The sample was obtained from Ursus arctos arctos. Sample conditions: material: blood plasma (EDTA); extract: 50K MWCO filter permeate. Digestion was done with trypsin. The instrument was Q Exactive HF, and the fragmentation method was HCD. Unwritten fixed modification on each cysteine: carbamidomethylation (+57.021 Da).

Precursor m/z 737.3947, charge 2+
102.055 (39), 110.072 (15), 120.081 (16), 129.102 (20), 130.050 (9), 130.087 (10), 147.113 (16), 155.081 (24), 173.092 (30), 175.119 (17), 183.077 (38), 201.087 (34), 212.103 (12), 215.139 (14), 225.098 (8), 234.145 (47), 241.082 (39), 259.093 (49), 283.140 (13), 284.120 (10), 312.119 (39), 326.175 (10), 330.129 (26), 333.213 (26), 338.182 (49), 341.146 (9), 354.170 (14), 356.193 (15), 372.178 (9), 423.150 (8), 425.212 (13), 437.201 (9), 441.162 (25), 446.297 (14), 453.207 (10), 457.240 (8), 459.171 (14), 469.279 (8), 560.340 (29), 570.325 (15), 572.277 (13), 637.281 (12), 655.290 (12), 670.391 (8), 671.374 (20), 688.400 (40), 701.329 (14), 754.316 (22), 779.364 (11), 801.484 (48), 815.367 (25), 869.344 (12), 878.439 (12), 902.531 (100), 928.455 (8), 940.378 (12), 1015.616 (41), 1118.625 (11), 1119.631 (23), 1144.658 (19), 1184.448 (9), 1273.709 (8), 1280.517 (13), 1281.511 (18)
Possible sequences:
1. Q[+0.9840]AEELTLQNLVSK, 99%
PTMs: deamidation on Q1; Explained intensity: 64%; Bonds covered: 11 of 12; Order not shown by the fragments: Q1-A2
Peaks accounted for: y1 = 147.113 | y2 = 234.145 | y3 = 333.213 | y4 = 446.297 | y5 = 560.340 | y6 = 688.400 | y7 = 801.484 | y8 = 902.531 | y9 = 1015.616 | y10 = 1144.658 | y11 = 1273.709 | b2 = 201.087 | b3 = 330.129 | b4 = 459.171 | y1-18 = 129.102 | y1-17 = 130.087 | y6-18 = 670.391 | y6-17 = 671.374 | b2-18 = 183.077 | b3-18 = 312.119 | b4-18 = 441.162 | b6-18 = 655.290 | a1 = 102.055 | a2 = 173.092 | internal-LT = 215.139 | internal-EE-18 = 241.082 | internal-EE = 259.093 | internal-LQN = 356.193 | internal-EEL = 372.178 | internal-TLQN = 457.240 | internal-LQNL = 469.279